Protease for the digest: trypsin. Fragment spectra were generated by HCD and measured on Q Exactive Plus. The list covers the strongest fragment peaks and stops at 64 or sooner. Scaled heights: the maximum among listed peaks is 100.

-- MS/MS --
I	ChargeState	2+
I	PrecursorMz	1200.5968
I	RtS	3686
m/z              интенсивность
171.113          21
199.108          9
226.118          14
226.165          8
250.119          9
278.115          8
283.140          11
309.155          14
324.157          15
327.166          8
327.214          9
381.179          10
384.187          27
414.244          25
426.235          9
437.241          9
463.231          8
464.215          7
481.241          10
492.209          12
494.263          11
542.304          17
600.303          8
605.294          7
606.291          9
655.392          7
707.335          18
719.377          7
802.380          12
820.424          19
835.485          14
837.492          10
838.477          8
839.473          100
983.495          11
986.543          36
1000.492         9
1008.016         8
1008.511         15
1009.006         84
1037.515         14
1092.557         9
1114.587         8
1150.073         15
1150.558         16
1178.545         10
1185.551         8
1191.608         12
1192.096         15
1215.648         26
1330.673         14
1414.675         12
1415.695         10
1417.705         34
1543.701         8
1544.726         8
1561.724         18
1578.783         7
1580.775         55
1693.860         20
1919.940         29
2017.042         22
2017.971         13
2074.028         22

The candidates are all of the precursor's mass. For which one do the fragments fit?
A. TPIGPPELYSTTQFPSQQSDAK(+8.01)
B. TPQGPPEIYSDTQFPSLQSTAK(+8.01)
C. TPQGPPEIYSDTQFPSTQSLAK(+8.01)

Candidate B, TPQGPPEIYSDTQFPSLQSTAK(+8.01).

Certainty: 0.99
Interpreted peaks: y2 (226.165), y3 (327.214), y4 (414.244), y5 (542.304), y6 (655.392), y8 (839.473), y9 (986.543), y10 (1114.587), y11 (1215.648), y12 (1330.673), y13 (1417.705), y14 (1580.775), y15 (1693.860), y17 (1919.940), y18²⁺ (1009.006), y19 (2074.028), y19²⁺ (1037.515), y21²⁺ (1150.073), b2 (199.108), b3 (327.166), b4 (384.187), b5 (481.241), b7 (707.335), b8 (820.424), b9 (983.495), b11 (1185.551), b14 (1561.724), y18-NH3²⁺ (1000.492), b3-H2O (309.155), b5-H2O (463.231), b5-NH3 (464.215), b14-H2O (1543.701), a2 (171.113), parent-NH3²⁺ (1192.096), PQ internal (226.118), PQG internal (283.140), PPE internal (324.157), GPPE internal (381.179), PSLQ internal (426.235), PPEI internal (437.241), DTQF internal (492.209), PPEIY internal (600.303), PQGPPE internal (606.291)